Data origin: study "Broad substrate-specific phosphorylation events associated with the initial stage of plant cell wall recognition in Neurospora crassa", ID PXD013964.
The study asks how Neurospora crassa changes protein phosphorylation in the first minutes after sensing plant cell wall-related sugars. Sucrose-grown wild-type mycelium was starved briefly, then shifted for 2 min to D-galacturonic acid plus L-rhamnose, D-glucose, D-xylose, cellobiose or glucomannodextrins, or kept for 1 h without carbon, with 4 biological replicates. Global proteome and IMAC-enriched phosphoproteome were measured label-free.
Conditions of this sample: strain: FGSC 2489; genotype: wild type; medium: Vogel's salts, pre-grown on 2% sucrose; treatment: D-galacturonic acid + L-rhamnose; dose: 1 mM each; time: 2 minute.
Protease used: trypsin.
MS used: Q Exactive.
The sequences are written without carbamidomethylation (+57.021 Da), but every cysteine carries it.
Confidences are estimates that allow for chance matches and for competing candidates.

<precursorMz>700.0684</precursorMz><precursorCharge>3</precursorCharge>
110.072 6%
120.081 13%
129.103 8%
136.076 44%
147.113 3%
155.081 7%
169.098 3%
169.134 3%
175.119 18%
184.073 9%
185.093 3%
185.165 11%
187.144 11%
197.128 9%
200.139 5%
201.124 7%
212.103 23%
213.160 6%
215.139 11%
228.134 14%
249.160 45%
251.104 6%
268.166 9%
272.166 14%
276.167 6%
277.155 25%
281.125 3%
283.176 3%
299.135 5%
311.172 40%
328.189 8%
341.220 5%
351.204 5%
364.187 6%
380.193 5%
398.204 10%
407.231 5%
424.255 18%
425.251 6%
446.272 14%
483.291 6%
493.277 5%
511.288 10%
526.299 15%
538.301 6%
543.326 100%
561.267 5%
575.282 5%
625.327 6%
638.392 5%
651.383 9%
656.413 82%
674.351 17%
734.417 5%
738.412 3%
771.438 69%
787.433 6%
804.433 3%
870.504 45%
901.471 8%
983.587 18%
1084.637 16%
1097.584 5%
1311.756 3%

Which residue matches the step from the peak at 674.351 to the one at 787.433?
That is a gap of 113.082, so it matches leucine or isoleucine (L/I) (residue mass 113.084).

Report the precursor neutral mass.
2097.183 Da, obtained as 3 × (m/z − 1.00728).

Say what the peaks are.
{"y5": 543.33, "y6": 656.41, "y7": 771.44, "a2": 249.16, "y8": 870.50, "immonium Y": 136.08, "internal PNV": 311.17, "b2": 277.16, "internal PN": 212.10, "y1": 175.12, "internal PNVL": 424.26, "y9": 983.59, "b6": 674.35, "y10": 1084.64, "y5-NH3": 526.30, "y4": 446.27, "y5++": 272.17, "internal LN": 228.13, "internal VL-CO": 185.17, "internal LT": 215.14, "internal LT-CO": 187.14, "internal SPNV": 398.20, "internal LT-H2O": 197.13, "internal PNVLNL": 651.38, "internal LPG": 268.17, "internal LVD": 328.19, "b8": 901.47, "internal PG": 155.08, "internal VL": 213.16, "b3": 364.19, "internal YS": 251.10, "y9-H2O++": 483.29, "b7": 787.43, "internal PNVLN": 538.30, "y2": 276.17, "internal LNL": 341.22, "internal SPN": 299.14, "b5": 575.28, "y6-H2O": 638.39, "internal LN-CO": 200.14, "internal SP": 185.09, "y12": 1311.76, "internal SPN-H2O": 281.13}

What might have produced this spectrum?
IYSPNVLNLTLVDLPGLTR (99%)

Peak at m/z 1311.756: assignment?
What appears at m/z 1311.756 is y12, namely the last 12 residues (NLTLVDLPGLTR), charge 1+.

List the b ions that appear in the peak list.
b2, b3, b5, b6, b7 and b8.

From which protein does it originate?
Vacuolar protein sorting-associated protein 1 (NCU04100, Q7S7H9), residues 156 to 174.